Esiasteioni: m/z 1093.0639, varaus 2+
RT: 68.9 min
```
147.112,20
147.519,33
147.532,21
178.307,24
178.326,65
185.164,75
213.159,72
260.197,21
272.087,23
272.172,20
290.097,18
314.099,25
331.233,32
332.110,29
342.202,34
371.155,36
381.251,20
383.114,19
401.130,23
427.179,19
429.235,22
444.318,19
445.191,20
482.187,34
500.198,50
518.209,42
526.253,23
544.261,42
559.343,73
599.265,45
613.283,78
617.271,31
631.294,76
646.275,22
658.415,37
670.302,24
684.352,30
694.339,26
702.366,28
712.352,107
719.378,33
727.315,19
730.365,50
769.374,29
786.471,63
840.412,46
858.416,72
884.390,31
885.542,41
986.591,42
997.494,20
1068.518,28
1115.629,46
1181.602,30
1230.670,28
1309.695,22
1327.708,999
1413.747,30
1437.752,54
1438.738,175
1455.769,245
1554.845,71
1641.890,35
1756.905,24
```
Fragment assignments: 147.112: y1 +K | 260.197: y2 +L | 331.233: y3 +A | 444.318: y4 +L | 559.343: y5 +D | 658.415: y6 +V | 786.471: y7 +Q | 885.542: y8 +V | 986.591: y9 +T | 1115.629: y10 +E | 1230.670: y11 +D | 1327.708: y12 +P | 1455.769: y13 +Q | 1554.845: y14 +V | 1756.905: y16 +DS | 213.159: b2 +VI | 342.202: b3 +E | 429.235: b4 +S | 544.261: b5 +D | 631.294: b6 +S | 730.365: b7 +V | 858.416: b8 +Q | 1309.695: y12-H2O | 1437.752: y13-H2O | 1438.738: y13-NH3 | 719.378: y13-H2O 2+ | 526.253: b5-H2O | 613.283: b6-H2O | 712.352: b7-H2O | 840.412: b8-H2O | 185.164: a2 | 702.366: a7 | 272.087: internal SDS-H2O | 290.097: internal SDS | 314.099: internal ESD-H2O | 332.110: internal ESD | 445.191: internal IESD | 670.302: internal PDETVQ
Possible sequences:
1) VIESDSVQPDETVQVDLALK [99%]
Mods: none; Elemental formula: C94H157N23O36; Calculated monoisotopic mass: 2184.1162 Da; Precursor error: -1.3 ppm; Matched intensity: 79%; Bonds covered: 18 of 19; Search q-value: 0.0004; Measured neutral mass: 2184.113 Da; Order not fixed by the main ion series: V1-I2

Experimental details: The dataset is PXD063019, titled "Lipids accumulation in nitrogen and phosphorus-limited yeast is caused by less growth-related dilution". The study's record names Yarrowia lipolytica and Rhodotorula toruloides. Sample conditions: strain: IFO0880; material: cells; method: label-free data-dependent acquisition, Orbitrap Fusion Lumos. The proteins underwent trypsin digestion. Fragmentation technique: HCD.